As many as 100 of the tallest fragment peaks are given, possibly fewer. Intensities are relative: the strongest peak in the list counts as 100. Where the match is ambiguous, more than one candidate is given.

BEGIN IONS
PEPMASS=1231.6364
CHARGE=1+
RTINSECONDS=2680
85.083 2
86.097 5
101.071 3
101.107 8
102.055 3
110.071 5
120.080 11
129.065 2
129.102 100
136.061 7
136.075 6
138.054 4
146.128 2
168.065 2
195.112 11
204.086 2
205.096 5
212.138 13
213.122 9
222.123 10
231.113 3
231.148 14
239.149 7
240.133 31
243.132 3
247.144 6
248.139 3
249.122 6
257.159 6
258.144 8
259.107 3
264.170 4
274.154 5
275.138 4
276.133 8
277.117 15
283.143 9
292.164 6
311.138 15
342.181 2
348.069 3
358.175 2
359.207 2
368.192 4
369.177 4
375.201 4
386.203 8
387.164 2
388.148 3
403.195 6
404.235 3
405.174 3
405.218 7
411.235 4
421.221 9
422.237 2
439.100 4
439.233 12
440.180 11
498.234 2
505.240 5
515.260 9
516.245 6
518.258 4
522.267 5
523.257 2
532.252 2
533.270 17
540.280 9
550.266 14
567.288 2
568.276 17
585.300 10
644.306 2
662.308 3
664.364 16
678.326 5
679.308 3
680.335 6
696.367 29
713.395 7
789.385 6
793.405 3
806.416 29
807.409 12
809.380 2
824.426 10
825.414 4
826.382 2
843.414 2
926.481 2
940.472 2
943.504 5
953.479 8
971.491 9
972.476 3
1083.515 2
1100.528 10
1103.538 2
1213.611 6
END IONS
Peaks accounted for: 86.097 L/I immonium | 101.071 Q immonium | 101.107 a1 | 102.055 E immonium | 120.080 F immonium | 136.075 Y immonium | 243.132 y2-H2O | 264.170 a2 | 292.164 b2 | 368.192 internal EKQ-H2O | 386.203 internal EKQ | 387.164 internal QFE-H2O | 405.174 internal QFE | 411.235 a3 | 439.233 b3 | 440.180 internal YFE | 518.258 y4-H2O | 533.270 internal FEKQ | 540.280 a4 | 550.266 b4-H2O | 568.276 b4 | 664.364 y5 | 696.367 b5 | 793.405 y6 | 806.416 b6-H2O | 807.409 b6-NH3 | 824.426 b6 | 940.472 y7 | 943.504 a7 | 953.479 b7-H2O | 971.491 b7 | 1083.515 b8-NH3 | 1100.528 b8 | 1103.538 y8 | 1213.611 precursor-H2O
Best match: KYFEKQFEL (prob. 0.99)
Modifications: none; Chemical formula: C60H86N12O16; Bonds covered: 8 of 8; Neutral mass: 1230.629 Da; Stretches of unproven order: none

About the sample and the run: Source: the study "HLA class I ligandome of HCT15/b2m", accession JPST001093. The origin of the sample is Homo sapiens. Was there a digestion step? No, the peptides were measured without protease treatment. The peptides were measured on Q Exactive.